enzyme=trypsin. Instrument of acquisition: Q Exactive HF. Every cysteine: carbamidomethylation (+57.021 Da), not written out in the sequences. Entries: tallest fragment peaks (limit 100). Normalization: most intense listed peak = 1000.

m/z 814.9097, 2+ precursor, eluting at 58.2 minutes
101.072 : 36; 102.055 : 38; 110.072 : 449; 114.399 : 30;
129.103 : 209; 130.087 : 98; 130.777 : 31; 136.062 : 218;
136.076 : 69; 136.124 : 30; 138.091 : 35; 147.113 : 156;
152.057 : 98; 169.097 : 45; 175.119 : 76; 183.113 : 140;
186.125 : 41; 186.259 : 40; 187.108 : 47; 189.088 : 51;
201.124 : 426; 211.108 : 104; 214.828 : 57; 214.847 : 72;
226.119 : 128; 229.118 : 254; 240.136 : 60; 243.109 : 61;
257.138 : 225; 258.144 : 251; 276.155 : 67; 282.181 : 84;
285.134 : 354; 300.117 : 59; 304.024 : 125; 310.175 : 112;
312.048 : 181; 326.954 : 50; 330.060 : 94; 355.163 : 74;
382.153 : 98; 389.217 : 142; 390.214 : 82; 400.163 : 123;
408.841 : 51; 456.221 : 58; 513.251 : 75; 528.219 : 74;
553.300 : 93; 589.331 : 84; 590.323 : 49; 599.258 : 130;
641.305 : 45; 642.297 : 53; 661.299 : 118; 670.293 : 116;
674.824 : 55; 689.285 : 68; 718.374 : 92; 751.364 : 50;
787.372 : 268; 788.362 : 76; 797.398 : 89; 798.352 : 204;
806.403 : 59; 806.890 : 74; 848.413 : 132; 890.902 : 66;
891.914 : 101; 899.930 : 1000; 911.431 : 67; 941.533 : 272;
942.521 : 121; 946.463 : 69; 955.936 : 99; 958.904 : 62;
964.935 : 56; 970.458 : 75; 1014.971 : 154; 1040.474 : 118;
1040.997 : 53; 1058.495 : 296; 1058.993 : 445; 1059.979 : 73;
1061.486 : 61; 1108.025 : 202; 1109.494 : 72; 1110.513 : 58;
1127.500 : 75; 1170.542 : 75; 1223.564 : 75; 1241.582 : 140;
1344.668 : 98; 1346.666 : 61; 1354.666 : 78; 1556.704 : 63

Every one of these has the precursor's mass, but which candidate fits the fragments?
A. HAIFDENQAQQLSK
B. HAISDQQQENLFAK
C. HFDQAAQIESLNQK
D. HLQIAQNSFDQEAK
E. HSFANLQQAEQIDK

Option C: HFDQAAQIESLNQK. b and y ions matched: 1 for A, 1 for B, 15 for C, 1 for D and 1 for E.

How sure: confident
Ion assignments:
- y1 +K, 147.113
- y3 +NQ, 389.217
- y5 +SL, 589.331
- y6 +E, 718.374
- y12, 1344.668
- b2 +HF, 285.134
- b3 +D, 400.163
- b4 +Q, 528.219
- b5 +A, 599.258
- b6 +A, 670.293
- b7 +Q, 798.352
- b8 +I, 911.431
- b8 2+, 456.221
- b9 +E, 1040.474
- b10 +S, 1127.500
- y1-H2O, 129.103
- y1-NH3, 130.087
- y2-NH3, 258.144
- b3-H2O, 382.153
- b10-H2O, 1109.494
- b11-NH3, 1223.564
- a2, 257.138
- a6, 642.297
- precursor-NH3 2+, 806.403
- Imm-Q, 101.072
- Imm-E, 102.055
- Imm-H, 110.072